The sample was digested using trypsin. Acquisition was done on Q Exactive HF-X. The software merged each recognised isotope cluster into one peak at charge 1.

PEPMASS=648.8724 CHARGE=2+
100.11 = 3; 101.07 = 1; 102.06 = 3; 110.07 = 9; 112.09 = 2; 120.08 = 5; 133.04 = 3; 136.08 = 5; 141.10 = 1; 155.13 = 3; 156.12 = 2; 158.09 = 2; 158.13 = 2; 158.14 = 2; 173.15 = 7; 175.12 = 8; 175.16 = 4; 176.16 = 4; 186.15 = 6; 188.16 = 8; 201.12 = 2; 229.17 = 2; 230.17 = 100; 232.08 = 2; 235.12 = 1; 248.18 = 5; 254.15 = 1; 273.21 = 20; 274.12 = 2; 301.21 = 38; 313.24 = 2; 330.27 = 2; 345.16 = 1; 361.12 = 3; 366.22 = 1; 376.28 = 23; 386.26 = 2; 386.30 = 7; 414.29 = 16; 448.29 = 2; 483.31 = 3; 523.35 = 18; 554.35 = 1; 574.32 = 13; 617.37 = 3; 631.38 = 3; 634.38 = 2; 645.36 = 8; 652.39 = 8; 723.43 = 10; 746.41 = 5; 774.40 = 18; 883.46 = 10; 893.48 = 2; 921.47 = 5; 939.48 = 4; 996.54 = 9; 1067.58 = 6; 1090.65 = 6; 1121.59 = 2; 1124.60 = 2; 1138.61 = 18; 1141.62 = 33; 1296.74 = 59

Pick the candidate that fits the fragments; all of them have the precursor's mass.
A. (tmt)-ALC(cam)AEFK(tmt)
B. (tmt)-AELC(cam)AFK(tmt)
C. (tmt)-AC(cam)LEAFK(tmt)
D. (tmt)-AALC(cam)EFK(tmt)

Candidate A.

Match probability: 99%
Ions assigned: 102.06 -> imm(E) | 120.08 -> imm(F) | 133.04 -> imm(C(cam)) | 230.17 -> cleaved tag | 273.21 -> a1 | 301.21 -> b1 | 345.16 -> int(LC(cam)A) | 361.12 -> int(C(cam)AE) | 376.28 -> y1 | 386.30 -> a2 | 414.29 -> b2 | 523.35 -> y2 | 574.32 -> b3 | 617.37 -> a4 | 634.38 -> y3-H2O | 645.36 -> b4 | 652.39 -> y3 | 723.43 -> y4 | 746.41 -> a5 | 774.40 -> b5 | 883.46 -> y5 | 893.48 -> a6 | 921.47 -> b6 | 996.54 -> y6 | 1296.74 -> parent